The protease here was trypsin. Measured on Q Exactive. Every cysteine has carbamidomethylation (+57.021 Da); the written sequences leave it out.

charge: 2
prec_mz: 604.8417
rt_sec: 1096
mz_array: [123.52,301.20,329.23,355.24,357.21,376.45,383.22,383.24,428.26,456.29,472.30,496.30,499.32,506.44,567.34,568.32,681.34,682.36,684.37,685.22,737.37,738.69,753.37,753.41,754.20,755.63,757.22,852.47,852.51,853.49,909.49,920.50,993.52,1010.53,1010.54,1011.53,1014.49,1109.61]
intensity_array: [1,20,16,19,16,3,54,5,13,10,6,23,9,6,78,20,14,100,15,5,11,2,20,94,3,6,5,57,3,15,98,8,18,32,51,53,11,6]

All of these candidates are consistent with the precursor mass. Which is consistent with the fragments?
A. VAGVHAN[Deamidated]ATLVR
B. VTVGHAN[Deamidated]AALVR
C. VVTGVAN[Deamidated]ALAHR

Answer: C (VVTGVAN[Deamidated]ALAHR).

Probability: 98%
Identified fragments: 682.36 y6+, 909.49 y9+, 753.41 y7+, 567.34 y5+, 852.47 y8+, 383.22 y3+, 1010.54 y10+, 496.30 y4+, 993.52 y10-NH3+, 357.21 b4+, 456.29 b5+, 1109.61 y11+